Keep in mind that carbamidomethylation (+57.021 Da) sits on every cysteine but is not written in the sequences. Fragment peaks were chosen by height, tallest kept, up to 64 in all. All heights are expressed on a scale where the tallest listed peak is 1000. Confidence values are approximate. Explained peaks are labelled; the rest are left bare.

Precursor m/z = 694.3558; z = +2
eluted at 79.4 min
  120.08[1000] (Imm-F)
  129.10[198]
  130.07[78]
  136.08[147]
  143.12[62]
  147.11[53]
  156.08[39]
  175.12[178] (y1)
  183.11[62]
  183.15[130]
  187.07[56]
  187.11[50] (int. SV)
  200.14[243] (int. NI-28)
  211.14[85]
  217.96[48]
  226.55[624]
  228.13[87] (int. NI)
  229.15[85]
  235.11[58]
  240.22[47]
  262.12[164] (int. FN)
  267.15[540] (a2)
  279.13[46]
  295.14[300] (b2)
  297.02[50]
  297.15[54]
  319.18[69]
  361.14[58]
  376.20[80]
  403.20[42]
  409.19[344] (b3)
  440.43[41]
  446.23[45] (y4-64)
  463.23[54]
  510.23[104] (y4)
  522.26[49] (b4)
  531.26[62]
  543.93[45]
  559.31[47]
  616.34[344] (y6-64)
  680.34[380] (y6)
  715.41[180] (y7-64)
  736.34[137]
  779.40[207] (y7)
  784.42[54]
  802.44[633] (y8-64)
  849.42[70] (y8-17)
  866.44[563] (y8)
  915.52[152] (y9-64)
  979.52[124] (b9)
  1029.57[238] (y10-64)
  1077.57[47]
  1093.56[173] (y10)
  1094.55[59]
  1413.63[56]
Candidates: {"FFNISVGITM(+15.99)SR": "very high"}
Molecular formula: C62H98N16O18S
Monoisotopic mass: 1386.6966 Da
Error: +0.3 ppm
From protein: Vitamin B12-dependent ribonucleotide reductase (CBS1_01785, A0ABX5QQ49)
Species: Fervidobacterium changbaicum

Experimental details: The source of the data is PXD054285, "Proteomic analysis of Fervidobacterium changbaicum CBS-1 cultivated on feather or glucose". Species: Fervidobacterium changbaicum. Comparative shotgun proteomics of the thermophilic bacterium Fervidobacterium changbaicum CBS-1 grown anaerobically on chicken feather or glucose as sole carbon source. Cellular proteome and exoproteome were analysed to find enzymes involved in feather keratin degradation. Bead-beating protein extraction, short SDS-PAGE migration, single band excision, cysteine alkylation, trypsin digestion; Exploris 480 data-dependent acquisition, label-free spectral counting. Conditions of this sample: strain: CBS-1; genome: CP026721. The protease used was trypsin. The instrument in this experiment was Orbitrap Exploris 480.